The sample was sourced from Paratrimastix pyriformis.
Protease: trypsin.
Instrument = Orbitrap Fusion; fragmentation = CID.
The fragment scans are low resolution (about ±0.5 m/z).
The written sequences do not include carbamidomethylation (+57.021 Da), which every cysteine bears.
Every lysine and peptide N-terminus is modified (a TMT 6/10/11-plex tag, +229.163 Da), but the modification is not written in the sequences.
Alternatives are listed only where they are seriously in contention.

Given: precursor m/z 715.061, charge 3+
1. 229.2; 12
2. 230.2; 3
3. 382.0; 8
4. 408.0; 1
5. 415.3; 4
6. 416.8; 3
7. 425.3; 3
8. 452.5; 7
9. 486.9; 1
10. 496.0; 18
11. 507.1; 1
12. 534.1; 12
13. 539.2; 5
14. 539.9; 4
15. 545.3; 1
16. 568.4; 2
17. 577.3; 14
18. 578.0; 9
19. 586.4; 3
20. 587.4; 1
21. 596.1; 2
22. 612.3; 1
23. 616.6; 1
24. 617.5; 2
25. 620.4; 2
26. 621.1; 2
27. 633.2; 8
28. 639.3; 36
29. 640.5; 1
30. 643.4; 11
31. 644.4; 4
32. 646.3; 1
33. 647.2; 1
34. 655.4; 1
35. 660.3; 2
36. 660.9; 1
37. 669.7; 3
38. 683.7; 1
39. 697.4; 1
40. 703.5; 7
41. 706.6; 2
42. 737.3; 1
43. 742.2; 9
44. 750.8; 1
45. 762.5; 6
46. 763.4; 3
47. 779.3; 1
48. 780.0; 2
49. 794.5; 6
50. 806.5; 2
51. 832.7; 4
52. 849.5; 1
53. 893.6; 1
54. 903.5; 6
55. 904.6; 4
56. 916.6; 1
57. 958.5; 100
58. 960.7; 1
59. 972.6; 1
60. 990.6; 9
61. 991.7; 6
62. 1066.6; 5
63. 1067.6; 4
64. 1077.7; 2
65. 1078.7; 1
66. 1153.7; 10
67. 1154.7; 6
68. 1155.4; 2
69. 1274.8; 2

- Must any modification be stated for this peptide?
  No, nothing to report.

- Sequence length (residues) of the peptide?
  It has 15 residues.

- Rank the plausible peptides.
  IAMTWAYSPSYGKPL
Conf.: high, 99%

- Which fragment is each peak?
  229.2	y(2)
586.4	y(3)
643.4	y(4)
806.5	y(5)
990.6	y(7)
496.0	y(7)^2
1077.7	y(8)
539.2	y(8)^2
621.1	y(9)^2
832.7	b(5)
903.5	b(6)
1066.6	b(7)
534.1	b(7)^2
1153.7	b(8)
577.3	b(8)^2
669.7	b(10)^2
958.5	b(13)^2
639.3	b(13)^3
742.2	b(11)-18^2
587.4	y(3) isotope
644.4	y(4) isotope
904.6	b(6) isotope
991.7	y(7) isotope
1067.6	b(7) isotope
1078.7	y(8) isotope
1154.7	b(8) isotope

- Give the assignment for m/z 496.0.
  You are looking at y(7)^2 at m/z 496.0, which corresponds to the last 7 residues (PSYGKPL), charge 2+.

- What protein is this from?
  ornithine carbamoyltransferase (PAPYR_676, M4QW99), residues 206 to 220.